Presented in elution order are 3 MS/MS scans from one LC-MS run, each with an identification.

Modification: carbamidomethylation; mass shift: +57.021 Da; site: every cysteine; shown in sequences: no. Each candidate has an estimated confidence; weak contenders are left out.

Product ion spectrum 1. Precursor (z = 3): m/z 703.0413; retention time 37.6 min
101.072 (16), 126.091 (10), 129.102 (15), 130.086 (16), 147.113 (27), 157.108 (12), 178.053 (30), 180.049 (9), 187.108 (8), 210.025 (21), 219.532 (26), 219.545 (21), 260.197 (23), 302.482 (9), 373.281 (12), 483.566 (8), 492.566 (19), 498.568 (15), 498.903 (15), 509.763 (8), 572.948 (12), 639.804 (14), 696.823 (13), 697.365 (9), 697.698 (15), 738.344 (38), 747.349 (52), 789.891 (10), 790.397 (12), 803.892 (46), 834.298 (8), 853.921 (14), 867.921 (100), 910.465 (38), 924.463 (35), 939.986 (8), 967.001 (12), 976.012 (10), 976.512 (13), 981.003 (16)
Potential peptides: {"RPPGRPGGGGEMENTLQLIK": "highly likely"}
Modifications: none
Monoisotopic mass: 2106.1004 Da
Precursor error: +0.8 ppm
Fragment assignments:
- 867.921: b17^2
- 747.349: b15^2
- 803.892: b16^2
- 738.344: b15-H2O^2
- 924.463: b18^2
- 147.113: y1
- 260.197: y2
- 981.003: b19^2
- 101.072: imm(Q)
- 130.086: y1-NH3
- 129.102: y1-H2O
- 697.698: parent-NH3^3 iso1
- 639.804: b13^2
- 976.512: y19^2 iso1
- 696.823: b14^2
- 967.001: y19-H2O^2
- 373.281: y3
- 976.012: y19^2
- 697.365: parent-NH3^3
- 509.763: b11^2

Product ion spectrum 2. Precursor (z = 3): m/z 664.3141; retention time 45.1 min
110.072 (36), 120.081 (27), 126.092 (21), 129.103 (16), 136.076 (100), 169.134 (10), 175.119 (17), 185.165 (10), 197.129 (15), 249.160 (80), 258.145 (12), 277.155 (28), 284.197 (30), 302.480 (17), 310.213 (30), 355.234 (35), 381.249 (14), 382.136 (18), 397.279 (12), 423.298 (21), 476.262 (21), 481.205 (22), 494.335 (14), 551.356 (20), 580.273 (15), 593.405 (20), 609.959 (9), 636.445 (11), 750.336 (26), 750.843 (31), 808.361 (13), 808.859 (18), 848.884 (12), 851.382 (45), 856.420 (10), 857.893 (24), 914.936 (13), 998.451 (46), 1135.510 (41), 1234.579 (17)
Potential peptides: {"YLVDHEVHFTCNPGFR": "almost certain"}
Modifications: only the fixed ones
Monoisotopic mass: 1989.9156 Da
Precursor error: +2.5 ppm
Fragment assignments:
- 136.076: imm(Y)
- 249.160: a2
- 998.451: y8
- 851.382: y7
- 1135.510: y9
- 110.072: imm(H)
- 750.843: y12^2
- 277.155: b2
- 120.081: imm(F)
- 750.336: y6
- 857.893: y14^2
- 481.205: internal VDHE
- 476.262: y4
- 808.859: y13^2 iso1
- 382.136: internal DHE
- 1234.579: y10
- 175.119: y1
- 808.361: y13^2
- 848.884: y14-H2O^2
- 856.420: b7
- 609.959: y15^3

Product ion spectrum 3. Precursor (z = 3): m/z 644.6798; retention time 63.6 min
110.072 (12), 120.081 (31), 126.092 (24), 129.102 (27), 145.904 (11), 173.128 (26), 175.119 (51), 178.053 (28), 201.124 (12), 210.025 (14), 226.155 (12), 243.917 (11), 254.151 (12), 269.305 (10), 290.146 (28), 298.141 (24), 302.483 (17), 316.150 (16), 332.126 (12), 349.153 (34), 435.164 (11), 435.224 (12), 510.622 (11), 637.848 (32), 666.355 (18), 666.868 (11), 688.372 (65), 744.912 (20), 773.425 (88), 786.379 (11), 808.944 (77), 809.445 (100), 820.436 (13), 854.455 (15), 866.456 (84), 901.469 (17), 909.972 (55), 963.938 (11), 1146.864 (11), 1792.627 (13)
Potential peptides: {"LSDAGITPLFLTRQEDR": "almost certain"}
Modifications: none
Monoisotopic mass: 1931.0112 Da
Precursor error: +3.3 ppm
Fragment assignments:
- 809.445: y14^2 iso1
- 773.425: y13^2
- 866.456: y15^2
- 808.944: y14^2
- 688.372: y11^2
- 909.972: y16^2
- 175.119: y1
- 637.848: y10^2
- 120.081: imm(F)
- 290.146: y2
- 173.128: a2
- 298.141: b3-H2O
- 744.912: y12^2
- 316.150: b3
- 201.124: b2

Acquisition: Sample species: Homo sapiens. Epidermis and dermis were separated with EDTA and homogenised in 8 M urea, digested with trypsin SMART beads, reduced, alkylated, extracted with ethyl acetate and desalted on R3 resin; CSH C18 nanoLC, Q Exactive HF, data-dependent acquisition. Cleavage enzyme: trypsin.